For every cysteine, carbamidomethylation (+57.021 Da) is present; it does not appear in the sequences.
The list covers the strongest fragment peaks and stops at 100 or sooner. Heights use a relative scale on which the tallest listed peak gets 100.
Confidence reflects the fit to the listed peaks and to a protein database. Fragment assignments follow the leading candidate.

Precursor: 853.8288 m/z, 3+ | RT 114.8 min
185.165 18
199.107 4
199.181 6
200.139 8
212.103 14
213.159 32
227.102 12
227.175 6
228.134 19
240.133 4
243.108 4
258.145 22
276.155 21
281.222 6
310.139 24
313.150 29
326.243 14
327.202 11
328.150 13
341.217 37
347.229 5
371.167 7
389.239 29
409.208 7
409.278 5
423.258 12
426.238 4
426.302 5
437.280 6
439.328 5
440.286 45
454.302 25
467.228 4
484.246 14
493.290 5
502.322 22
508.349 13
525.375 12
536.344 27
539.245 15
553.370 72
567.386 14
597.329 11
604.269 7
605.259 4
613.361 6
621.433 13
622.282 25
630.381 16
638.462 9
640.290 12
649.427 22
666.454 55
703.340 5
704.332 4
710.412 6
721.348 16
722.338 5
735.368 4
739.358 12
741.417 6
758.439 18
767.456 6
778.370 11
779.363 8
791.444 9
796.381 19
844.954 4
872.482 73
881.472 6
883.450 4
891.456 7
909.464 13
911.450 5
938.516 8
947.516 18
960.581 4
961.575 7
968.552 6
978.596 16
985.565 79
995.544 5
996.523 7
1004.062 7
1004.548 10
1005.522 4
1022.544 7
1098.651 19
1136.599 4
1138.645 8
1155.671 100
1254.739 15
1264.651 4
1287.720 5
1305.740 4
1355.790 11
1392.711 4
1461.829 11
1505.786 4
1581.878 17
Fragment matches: 185.165 a2, 199.107 internal TP, 199.181 internal LI-CO, 200.139 internal IN-CO, 212.103 internal PN, 213.159 b2, 227.102 internal PE, 227.175 internal LI, 228.134 internal IN, 243.108 internal NQ, 258.145 y2-H2O, 276.155 y2, 310.139 internal TPE-H2O, 313.150 internal PNT, 326.243 b3, 328.150 internal TPE, 341.217 internal LIN, 371.167 internal NQQ, 389.239 y3, 423.258 b4-NH3, 440.286 b4, 454.302 internal LINL, 493.290 y8^2, 502.322 y4, 525.375 a5, 536.344 b5-NH3, 539.245 internal PNTPE, 553.370 b5, 613.361 y5-NH3, 630.381 y5, 638.462 a6, 640.290 internal PNTPET, 649.427 b6-NH3, 666.454 b6, 741.417 y6-NH3, 758.439 y6, 791.444 y14^2, 872.482 y7, 938.516 y17-H2O^2, 947.516 y17^2, 960.581 b9-H2O, 961.575 b9-NH3, 978.596 b9, 985.565 y8, 995.544 y18-NH3^2, 1004.062 y18^2, 1098.651 y9, 1138.645 y10-NH3, 1155.671 y10, 1254.739 y11, 1287.720 b12-H2O, 1305.740 b12, 1355.790 y12, 1461.829 b14, 1581.878 y14
Rank 1: VLINLLPNTPETVGIINQQLLEK (prob. 99%)
Modified residues: none
Elemental formula: C116H199N29O35
Calculated monoisotopic mass: 2558.4683 Da
Bond coverage: 17 of 22
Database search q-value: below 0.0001
Source protein: Glyoxylate/hydroxypyruvate reductase A (ghrA, Q8X9K1)
Position in protein: 193-215
Residues the ladder does not order: V1-L2, P7-T9, P10-E11, E22-K23

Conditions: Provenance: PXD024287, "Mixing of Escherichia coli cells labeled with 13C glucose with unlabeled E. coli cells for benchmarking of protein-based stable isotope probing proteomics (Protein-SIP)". Organism: Escherichia coli. Benchmark for protein-based stable isotope probing (Protein-SIP) algorithms. Escherichia coli was grown to near-complete labeling on M9 glucose in which 1% or 10% of the glucose was single-carbon (13C2) or fully labeled (13C1-6) 13C glucose, in triplicate cultures. Labeled cells were then mixed with unlabeled cells at fixed ratios (50% to 99% unlabeled) to test quantification of partial labeling. The sample: strain: K-12; material: cell pellet; medium: M9 minimal medium with glucose. Digestion of the proteins employed trypsin. Run on Q Exactive Plus, fragmented with HCD.